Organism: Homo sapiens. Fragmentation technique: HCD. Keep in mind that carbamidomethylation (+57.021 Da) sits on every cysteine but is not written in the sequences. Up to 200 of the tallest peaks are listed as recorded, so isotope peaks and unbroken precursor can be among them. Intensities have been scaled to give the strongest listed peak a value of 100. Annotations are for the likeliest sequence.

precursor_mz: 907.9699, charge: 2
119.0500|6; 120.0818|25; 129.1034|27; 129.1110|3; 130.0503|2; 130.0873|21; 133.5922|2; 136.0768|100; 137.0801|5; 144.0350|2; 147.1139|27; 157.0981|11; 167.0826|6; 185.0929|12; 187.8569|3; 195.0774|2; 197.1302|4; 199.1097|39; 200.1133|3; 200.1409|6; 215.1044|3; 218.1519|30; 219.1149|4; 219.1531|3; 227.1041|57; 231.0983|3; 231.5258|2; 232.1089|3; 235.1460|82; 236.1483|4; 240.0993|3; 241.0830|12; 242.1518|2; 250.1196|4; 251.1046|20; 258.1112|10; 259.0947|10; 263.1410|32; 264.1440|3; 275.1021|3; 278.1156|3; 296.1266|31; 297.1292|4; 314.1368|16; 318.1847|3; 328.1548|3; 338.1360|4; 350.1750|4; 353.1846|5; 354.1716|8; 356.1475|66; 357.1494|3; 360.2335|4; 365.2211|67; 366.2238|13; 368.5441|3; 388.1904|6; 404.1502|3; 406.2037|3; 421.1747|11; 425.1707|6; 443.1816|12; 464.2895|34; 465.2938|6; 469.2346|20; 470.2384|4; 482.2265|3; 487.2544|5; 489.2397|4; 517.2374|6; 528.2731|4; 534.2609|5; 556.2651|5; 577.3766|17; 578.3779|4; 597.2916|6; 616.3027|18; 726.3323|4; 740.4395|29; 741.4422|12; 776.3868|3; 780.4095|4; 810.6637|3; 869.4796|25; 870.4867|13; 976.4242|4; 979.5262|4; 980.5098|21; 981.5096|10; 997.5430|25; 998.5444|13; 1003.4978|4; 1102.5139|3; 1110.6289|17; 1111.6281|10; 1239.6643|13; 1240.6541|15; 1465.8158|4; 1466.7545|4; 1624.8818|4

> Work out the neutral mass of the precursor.
1813.925 Da; that is (m/z − 1.00728) times 2.

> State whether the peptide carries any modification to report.
No, none to report.

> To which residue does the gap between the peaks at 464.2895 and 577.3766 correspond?
They sit 113.0871 apart, and that matches leucine or isoleucine (L/I) (residue mass 113.0841).

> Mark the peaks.
| m/z | ion |
|---|---|
| 147.11 | y1 |
| 218.15 | y2 |
| 365.22 | y3 |
| 464.29 | y4 |
| 577.38 | y5 |
| 740.44 | y6 |
| 869.48 | y7 |
| 997.54 | y8 |
| 1110.63 | y9 |
| 1239.66 | y10 |
| 263.14 | b2 |
| 350.18 | b3 |
| 129.10 | y1-H2O |
| 130.09 | y1-NH3 |
| 200.14 | y2-H2O |
| 979.53 | y8-H2O |
| 980.51 | y8-NH3 |
| 235.15 | a2 |
| 157.10 | internal SP-CO |
| 167.08 | internal SP-H2O |
| 185.09 | internal SP |
| 199.11 | internal PE-CO |
| 219.11 | internal FA |
| 227.10 | internal PE |
| 231.10 | internal EE-CO |
| 240.10 | internal QE-H2O |
| 241.08 | internal EE-H2O |
| 242.15 | internal LQ |
| 251.10 | internal YS |
| 258.11 | internal QE |
| 259.09 | internal EE |
| 296.13 | internal SPE-H2O |
| 314.14 | internal SPE |
| 318.18 | internal VFA |
| 338.14 | internal PEE-H2O |
| 356.15 | internal PEE |
| 360.23 | internal LVF |
| 388.19 | internal EYL-H2O |
| 406.20 | internal EYL |
| 421.17 | internal QEY |
| 443.18 | internal SPEE |
| 469.23 | internal PEEL |
| 534.26 | internal LQEY |
| 597.29 | internal PEELQ |
| 726.33 | internal PEELQE |
| 120.08 | imm(F) |
| 136.08 | imm(Y) |
| 137.08 | imm(Y) 13C |
| 200.11 | internal PE-CO 13C |
| 219.15 | y2 13C |
| 236.15 | a2 13C |
| 264.14 | b2 13C |
| 297.13 | internal SPE-H2O 13C |
| 357.15 | internal PEE 13C |
| 366.22 | y3 13C |
| 465.29 | y4 13C |
| 470.24 | internal PEEL 13C |
| 578.38 | y5 13C |
| 741.44 | y6 13C |
| 870.49 | y7 13C |
| 981.51 | y8-NH3 13C |
| 998.54 | y8 13C |
| 1111.63 | y9 13C |

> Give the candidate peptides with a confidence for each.
VYSPEELQEYLVFAK, secure, 99%

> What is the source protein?
1-aminocyclopropane-1-carboxylate synthase-like protein 1 (ACCS, Q96QU6), residues 263 to 277.

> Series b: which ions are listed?
b2 and b3.

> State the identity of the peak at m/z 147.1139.
Peak m/z 147.1139 -> y1: the last residue (K), charge 1+.

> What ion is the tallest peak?
That peak, m/z 136.0768, is imm(Y): the immonium ion of tyrosine.